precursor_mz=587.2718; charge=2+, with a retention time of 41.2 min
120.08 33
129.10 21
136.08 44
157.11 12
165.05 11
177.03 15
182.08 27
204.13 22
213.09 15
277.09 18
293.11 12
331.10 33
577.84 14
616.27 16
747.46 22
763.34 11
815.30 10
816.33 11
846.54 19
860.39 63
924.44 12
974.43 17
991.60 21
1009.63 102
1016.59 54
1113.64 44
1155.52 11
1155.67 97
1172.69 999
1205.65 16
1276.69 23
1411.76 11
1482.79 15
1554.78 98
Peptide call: QANPFYDRY
Chance of being right: 90%
Modified residues: none
Elemental formula: C54H72N14O16
Monoisotopic mass: 1172.5251 Da
Bonds covered: 5 of 8
Protein: ATP synthase mitochondrial F1 complex assembly factor 1 (ATPAF1, Q5TC12)
Taxon: Homo sapiens
Precursor neutral mass: 1172.529 Da
Order not fixed by the main ion series: Q1-A2, Y6-R8
Ions assigned:
y1	182.08
y4	616.27
y5	763.34
y6	860.39
y7	974.43
immonium Y	136.08

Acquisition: Material from Homo sapiens was analysed. Conditions of this sample: strain: C1R.B*35:01; material: B-lymphoblastoid cells; genotype: transfected with HLA-B*35:01; treatment: uninfected; extract: HLA class I peptides immunopurified with W6/32 antibody; fraction: pool 7. Sample preparation did not include digestion with a protease. The mass spectrometer was Q Exactive.